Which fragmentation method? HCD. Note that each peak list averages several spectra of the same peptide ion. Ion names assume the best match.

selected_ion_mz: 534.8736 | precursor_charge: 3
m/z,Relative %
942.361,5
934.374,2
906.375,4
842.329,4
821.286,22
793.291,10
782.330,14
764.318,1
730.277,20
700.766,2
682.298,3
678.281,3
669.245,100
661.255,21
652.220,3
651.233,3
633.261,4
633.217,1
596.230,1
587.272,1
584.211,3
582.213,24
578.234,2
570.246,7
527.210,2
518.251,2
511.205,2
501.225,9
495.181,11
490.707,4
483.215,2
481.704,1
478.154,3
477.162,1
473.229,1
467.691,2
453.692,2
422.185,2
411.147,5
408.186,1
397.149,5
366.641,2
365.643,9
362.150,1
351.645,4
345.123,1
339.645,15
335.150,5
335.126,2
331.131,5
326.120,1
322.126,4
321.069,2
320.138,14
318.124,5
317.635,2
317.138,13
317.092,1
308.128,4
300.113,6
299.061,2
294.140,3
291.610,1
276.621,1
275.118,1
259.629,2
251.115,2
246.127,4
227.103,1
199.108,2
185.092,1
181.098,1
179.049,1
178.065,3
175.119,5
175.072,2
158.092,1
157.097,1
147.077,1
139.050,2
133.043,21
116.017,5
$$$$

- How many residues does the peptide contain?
  Number of residues: 12.

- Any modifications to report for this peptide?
  Yes, it is modified: carbamidomethylation on C1, carbamidomethylation on C5, carbamidomethylation on C6, carbamidomethylation on C10 and carbamidomethylation on C11.

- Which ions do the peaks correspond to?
  y1+	175.119
y2+	335.150
y3+	495.181
y4+	582.213
y4++	291.610
y5+	669.245
y5++	335.126
y6+	782.330
y7+	942.361
y9+++	397.149
b2+	317.138
b4+	501.225
b4++	251.115
b5+	661.255
b5++	331.131
b6+	821.286
b6++	411.147
b7+	934.374
b7++	467.691
b8++	511.205
y1-NH3+	158.092
y2-NH3+	318.124
y3-NH3+	478.154
y5-H2O+	651.233
y5-NH3+	652.220
y5-H2O++	326.120
y6-H2O+	764.318
b2-NH3+	300.113
b4-H2O+	483.215
b5-H2O++	322.126
a1+	133.043
a4+	473.229
a5+	633.261
a6+	793.291
a7+	906.375
int SS-CO	147.077
int PS-CO	157.097
int SS	175.072
int PS	185.092
int C(+57.02)C(+57.02)	321.069
int PSC(+57.02)	345.123

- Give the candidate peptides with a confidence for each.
  1. C(+57.02)RPSC(+57.02)C(+57.02)ISSC(+57.02)C(+57.02)R	99%